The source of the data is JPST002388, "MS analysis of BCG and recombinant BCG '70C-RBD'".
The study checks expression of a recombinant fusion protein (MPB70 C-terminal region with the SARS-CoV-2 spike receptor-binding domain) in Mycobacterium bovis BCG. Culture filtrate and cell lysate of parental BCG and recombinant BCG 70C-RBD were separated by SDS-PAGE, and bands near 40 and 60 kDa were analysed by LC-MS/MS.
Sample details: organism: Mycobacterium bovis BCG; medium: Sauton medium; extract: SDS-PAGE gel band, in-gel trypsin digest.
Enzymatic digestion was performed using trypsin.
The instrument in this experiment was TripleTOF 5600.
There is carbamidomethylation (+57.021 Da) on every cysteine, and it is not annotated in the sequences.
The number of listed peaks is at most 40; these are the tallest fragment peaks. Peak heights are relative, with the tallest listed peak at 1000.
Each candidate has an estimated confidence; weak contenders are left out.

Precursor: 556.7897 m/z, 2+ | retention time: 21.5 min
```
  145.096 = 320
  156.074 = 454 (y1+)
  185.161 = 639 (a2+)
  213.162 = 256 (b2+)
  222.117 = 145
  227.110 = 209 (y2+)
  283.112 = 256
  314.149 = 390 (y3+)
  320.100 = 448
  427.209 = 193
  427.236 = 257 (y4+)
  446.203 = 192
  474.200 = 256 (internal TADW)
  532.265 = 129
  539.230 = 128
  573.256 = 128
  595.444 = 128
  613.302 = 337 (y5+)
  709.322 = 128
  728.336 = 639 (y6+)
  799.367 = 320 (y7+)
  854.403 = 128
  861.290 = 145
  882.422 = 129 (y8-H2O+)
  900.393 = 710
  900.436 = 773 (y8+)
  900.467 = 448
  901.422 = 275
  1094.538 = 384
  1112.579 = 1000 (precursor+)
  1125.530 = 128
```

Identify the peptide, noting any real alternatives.
LVTADWLSAH (0.99)

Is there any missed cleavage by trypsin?
Zero.